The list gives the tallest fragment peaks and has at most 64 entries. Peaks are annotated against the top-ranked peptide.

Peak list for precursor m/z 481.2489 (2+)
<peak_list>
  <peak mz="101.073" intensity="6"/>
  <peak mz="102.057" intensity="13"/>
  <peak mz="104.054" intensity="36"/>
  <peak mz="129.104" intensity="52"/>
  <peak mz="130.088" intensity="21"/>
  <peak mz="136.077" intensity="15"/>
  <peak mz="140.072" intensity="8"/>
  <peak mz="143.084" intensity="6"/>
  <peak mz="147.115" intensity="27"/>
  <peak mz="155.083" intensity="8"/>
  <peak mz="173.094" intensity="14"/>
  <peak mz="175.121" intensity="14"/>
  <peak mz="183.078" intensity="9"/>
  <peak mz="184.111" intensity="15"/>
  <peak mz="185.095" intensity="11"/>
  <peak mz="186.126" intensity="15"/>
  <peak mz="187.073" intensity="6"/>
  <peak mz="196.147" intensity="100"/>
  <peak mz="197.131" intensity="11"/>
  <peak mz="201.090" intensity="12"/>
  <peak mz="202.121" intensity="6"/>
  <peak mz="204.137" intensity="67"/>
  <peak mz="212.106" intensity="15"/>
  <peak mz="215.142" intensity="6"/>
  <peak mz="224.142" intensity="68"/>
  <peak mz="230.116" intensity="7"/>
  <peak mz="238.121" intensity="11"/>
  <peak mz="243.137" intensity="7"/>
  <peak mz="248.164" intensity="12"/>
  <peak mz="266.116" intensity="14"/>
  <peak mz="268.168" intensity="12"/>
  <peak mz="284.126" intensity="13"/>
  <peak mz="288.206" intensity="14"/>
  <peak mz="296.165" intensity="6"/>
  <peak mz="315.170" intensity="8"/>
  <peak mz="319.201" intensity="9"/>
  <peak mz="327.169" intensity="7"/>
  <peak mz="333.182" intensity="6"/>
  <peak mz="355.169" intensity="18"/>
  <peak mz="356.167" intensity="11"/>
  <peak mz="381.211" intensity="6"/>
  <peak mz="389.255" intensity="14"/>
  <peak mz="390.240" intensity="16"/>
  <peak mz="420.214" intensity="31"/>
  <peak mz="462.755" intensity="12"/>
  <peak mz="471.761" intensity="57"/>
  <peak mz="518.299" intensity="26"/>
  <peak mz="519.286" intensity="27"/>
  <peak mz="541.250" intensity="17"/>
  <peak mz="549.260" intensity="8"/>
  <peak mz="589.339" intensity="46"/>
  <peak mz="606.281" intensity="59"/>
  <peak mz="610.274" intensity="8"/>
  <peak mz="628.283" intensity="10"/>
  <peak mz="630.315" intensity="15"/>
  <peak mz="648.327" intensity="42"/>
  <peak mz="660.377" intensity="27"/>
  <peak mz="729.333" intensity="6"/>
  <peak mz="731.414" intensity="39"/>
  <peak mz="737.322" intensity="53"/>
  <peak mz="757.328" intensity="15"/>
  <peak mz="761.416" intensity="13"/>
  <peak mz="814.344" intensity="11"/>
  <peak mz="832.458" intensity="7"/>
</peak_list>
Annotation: [(102.057, "a1"), (129.104, "y1-H2O"), (130.088, "y1-NH3"), (147.115, "y1"), (173.094, "a2"), (183.078, "b2-H2O"), (201.090, "b2"), (248.164, "y2"), (296.165, "b3-H2O"), (319.201, "y3"), (381.211, "y7²⁺"), (390.240, "y4"), (519.286, "y5"), (630.315, "y6-H2O"), (648.327, "y6"), (761.416, "y7"), (832.458, "y8")]
First choice: EAIEEAATK, probability 90%
Chemical formula: C40H68N10O17
Calculated monoisotopic mass: 960.4764 Da
Mass error: +7.1 ppm
Matched intensity: 23%
Bonds covered: 8 of 8
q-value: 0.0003
Measured neutral mass: 960.483 Da
Looks chimeric with: QTAAAETLR, charge 2, m/z 480.77; its peaks: y1 175.121, b2 230.116, y2 288.206, y3 389.255, y4 518.299, y5 589.339, y6 660.377, y7 731.414

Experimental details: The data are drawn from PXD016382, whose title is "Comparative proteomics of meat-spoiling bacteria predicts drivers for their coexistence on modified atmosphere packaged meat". Sample details: material: bacterial cells; medium: meat simulation medium; time: exponential growth phase. Proteins were proteolysed with trypsin. Recorded with HCD fragmentation (instrument: Q Exactive HF-X).